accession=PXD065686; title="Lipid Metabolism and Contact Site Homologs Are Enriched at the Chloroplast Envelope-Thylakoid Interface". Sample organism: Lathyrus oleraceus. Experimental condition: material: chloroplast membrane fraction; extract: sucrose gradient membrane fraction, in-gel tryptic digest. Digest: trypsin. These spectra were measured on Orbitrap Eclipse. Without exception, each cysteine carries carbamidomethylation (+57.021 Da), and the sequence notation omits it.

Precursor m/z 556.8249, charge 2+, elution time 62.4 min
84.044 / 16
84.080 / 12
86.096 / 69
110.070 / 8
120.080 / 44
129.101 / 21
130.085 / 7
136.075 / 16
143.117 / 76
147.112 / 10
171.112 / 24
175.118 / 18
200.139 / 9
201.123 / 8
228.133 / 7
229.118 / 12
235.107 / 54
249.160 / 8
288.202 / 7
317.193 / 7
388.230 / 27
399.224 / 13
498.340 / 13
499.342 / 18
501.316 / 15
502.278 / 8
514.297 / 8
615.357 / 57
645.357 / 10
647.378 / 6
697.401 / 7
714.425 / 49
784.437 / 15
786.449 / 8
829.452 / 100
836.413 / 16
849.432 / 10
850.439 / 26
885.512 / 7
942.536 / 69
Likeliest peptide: AVIDVNLAAAR
How sure: very high, 99%
Formula: C48H85N15O15; Calculated monoisotopic mass: 1111.6350 Da; Matched intensity: 62%; Bonds covered: 8 of 10; Protein match: CBM20 domain-containing protein (KIW84_021965, A0A9D5B621); Species: Pisum sativum; Neutral mass: 1111.635 Da; Order taken from the database: A1-V2
Peaks accounted for: y1 at 175.118; y3 at 317.193; y4 at 388.230; y5 at 501.316; y6 at 615.357; y7 at 714.425; y8 at 829.452; y9 at 942.536; b2 at 171.112; b4 at 399.224; y7-NH3 at 697.401; a2 at 143.117; NL-CO internal at 200.139; ID-CO internal at 201.123; NL internal at 228.133; ID internal at 229.118; imm L/I at 86.096